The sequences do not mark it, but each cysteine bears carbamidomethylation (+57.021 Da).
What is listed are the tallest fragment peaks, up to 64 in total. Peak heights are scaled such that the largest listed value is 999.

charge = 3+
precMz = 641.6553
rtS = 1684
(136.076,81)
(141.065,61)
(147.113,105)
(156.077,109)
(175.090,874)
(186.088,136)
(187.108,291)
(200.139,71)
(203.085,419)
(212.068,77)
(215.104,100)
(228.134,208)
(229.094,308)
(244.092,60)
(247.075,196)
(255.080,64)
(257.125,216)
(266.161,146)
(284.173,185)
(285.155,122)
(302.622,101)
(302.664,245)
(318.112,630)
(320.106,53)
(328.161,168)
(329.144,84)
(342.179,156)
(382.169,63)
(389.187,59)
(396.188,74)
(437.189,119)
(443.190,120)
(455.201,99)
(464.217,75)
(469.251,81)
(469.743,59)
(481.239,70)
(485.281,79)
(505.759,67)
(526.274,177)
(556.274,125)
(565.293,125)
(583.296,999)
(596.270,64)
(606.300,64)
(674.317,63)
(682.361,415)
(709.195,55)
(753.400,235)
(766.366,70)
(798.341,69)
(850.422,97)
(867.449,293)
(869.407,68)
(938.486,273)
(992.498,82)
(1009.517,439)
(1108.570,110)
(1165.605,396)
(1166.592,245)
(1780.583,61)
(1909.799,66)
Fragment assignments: 147.113 y1, 284.173 y2, 469.251 y4, 526.274 y5, 583.296 y6, 682.361 y7, 753.400 y8, 867.449 y9, 938.486 y10, 469.743 y10^2+, 1009.517 y11, 1108.570 y12, 1165.605 y13, 203.085 b2, 318.112 b3, 266.161 y2-H2O, 850.422 y9-NH3, 992.498 y11-NH3, 798.341 b8-NH3, 175.090 a2, 186.088 internal AN, 187.108 internal DV-CO, 200.139 internal NL-CO, 215.104 internal DV, 228.134 internal NL, 229.094 internal NN, 247.075 internal MD, 257.125 internal AAN, 285.155 internal NLG, 328.161 internal VNN, 329.144 internal DVN, 342.179 internal NNL, 443.190 internal DVNN
Leading candidate: AMDVNNLGVAANAVGGGQHK [99%]
Modified residues: none; Molecular formula: C79H131N27O27S; Precursor mass error: +0.6 ppm; Taxon: Echinococcus multilocularis; Order taken from the database: A1-M2, V4-L7, G17-Q18

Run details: The sample was sourced from Echinococcus multilocularis. Sample details: material: metacestode vesicle tissue; method: nanoLC C18, Q Exactive, data-dependent label-free. The protein sample was treated with trypsin for digestion. Method used for fragmentation: HCD.